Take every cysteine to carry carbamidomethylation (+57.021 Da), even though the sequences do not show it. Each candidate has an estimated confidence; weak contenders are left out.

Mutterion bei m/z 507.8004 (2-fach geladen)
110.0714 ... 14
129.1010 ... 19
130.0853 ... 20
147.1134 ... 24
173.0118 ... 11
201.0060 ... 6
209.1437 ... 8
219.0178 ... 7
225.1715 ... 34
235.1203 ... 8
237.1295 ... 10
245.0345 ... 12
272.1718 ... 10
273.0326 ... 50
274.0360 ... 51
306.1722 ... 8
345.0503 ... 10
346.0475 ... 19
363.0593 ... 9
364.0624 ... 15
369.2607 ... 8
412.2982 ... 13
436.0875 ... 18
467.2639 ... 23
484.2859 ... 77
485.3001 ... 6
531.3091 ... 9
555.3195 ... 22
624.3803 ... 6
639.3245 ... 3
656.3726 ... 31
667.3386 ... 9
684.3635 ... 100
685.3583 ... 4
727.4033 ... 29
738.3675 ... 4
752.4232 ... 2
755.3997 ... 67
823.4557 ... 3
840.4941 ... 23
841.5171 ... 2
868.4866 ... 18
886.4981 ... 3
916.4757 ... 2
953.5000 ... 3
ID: RLVDAEALK 0.99
Formula: C44H79N13O14
Theoretical neutral mass: 1013.5869 Da
Error: -0.7 ppm
Intensity explained: 58%
Bond coverage: 6 of 8
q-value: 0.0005
Neutral mass: 1013.586 Da
Marked peaks: {"684.36": "b6", "484.29": "b4", "755.40": "b7", "656.37": "a6", "727.40": "y7-H2O", "147.11": "y1", "467.26": "b4-NH3", "840.49": "y8-H2O", "555.32": "b5", "130.09": "y1-NH3", "129.10": "y1-H2O", "868.49": "b8", "667.34": "b6-NH3", "531.31": "y5", "369.26": "b3", "738.37": "b7-NH3"}

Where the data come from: Conditions of this sample: organism: Hordeum vulgare; material: seed embryo; extract: phosphopeptide enrichment (HAMMOC). Protease for the digest: trypsin. Acquisition was done on TripleTOF 5600.